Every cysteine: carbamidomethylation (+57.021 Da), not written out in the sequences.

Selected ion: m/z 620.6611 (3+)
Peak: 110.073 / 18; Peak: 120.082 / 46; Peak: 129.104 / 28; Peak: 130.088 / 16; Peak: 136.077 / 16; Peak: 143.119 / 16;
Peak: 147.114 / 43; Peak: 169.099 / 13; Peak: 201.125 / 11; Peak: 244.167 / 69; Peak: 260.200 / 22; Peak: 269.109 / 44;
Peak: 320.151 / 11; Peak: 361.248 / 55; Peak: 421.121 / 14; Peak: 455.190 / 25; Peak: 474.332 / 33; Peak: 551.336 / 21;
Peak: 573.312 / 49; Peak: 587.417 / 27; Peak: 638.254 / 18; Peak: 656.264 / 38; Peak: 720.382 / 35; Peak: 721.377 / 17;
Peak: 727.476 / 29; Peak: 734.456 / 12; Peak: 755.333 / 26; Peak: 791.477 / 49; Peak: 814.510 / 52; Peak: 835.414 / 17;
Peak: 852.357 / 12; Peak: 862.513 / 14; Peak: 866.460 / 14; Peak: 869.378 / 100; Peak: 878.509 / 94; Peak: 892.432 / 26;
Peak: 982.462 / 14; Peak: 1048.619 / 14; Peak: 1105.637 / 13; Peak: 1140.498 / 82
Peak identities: 147.114 -> y1, 260.200 -> y2, 361.248 -> y3, 474.332 -> y4, 587.417 -> y5, 734.456 -> y6, 791.477 -> y7, 878.509 -> y8, 1048.619 -> y10, 1105.637 -> y11, 269.109 -> b2, 455.190 -> b3, 656.264 -> b5, 755.333 -> b6, 869.378 -> b8, 982.462 -> b9, 129.104 -> y1-H2O, 130.088 -> y1-NH3, 727.476 -> y7-CH4SO, 814.510 -> y8-CH4SO, 638.254 -> b5-H2O, 852.357 -> b8-NH3, 201.125 -> int LS, 110.073 -> H immonium
Proposed sequence: MHWSNVGGLSGM[+15.9949]ILTLK - 0.99
Molecular formula: C82H134N22O23S2 | Error: +9.7 ppm | Intensity explained: 63% | Bond coverage: 14 of 16 | Organism: Homo sapiens | Precursor neutral mass: 1858.961 Da

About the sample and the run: Organism of origin: Homo sapiens. The peptides result from digestion with trypsin. Fragmentation by HCD.